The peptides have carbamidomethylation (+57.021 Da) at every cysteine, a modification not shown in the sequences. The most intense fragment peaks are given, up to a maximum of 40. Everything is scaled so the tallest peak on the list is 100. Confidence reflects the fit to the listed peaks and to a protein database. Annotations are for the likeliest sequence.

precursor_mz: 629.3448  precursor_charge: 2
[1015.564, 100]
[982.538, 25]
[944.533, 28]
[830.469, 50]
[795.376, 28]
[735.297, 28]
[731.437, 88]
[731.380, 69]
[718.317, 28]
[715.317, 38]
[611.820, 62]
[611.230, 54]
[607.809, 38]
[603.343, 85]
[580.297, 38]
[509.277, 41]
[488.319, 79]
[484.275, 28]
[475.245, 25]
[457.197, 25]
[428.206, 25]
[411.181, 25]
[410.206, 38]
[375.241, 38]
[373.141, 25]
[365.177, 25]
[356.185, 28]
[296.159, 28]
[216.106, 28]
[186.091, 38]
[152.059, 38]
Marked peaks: 375.241 -> y3, 488.319 -> y4, 603.343 -> y5, 830.469 -> y7, 944.533 -> y8, 1015.564 -> y9, 428.206 -> b4, 296.159 -> b3-H2O, 410.206 -> b4-H2O, 411.181 -> b4-NH3, 509.277 -> b5-H2O
Match: ELANVQDLTVR
P(correct): 0.99
Lower-ranked matches: nothing close
Elemental formula: C53H92N16O19; Error: +2.1 ppm; Intensity explained: 42%; Backbone bonds with an ion: 6 of 10; Source protein: Ribose import binding protein RbsB (rbsB, P02925); Residues the ladder does not order: E1-L2, V5-Q6, T9-R11

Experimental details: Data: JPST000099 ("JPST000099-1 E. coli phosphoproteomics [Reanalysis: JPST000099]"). Source species: Escherichia coli. Sample conditions: extract: phosphopeptide enrichment. The proteins were cleaved with trypsin. Source instrument: TripleTOF 5600.